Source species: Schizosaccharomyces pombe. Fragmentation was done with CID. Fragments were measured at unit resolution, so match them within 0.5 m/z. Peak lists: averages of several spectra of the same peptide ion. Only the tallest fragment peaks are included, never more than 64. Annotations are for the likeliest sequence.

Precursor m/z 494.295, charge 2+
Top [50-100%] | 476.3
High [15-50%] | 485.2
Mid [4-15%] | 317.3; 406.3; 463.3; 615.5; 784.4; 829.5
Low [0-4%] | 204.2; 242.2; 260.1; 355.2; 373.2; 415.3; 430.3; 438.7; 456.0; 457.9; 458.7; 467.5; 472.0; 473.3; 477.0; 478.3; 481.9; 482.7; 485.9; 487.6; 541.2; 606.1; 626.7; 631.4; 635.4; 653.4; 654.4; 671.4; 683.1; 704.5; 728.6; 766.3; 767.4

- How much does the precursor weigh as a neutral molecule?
  The calculation (m/z − 1.00728) × 2 returns 986.575 Da.

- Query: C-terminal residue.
  Lysine, i.e. K.

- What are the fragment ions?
  204.2: y2
317.3: y3
430.3: y4
615.5: y6
728.6: y7
829.5: y8
415.3: y8 2+
260.1: b3
784.4: b8
654.4: b7-NH3
485.2: prec-H2O 2+

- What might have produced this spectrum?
  #1 GTTLNAIIGK	99%

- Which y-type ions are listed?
  y2, y3, y4, y6, y7 and y8.

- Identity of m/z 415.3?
  The peak at m/z 415.3 is assigned to y8 2+, which represents the last 8 residues (TLNAIIGK), charge 2+.

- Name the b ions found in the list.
  b3 and b8.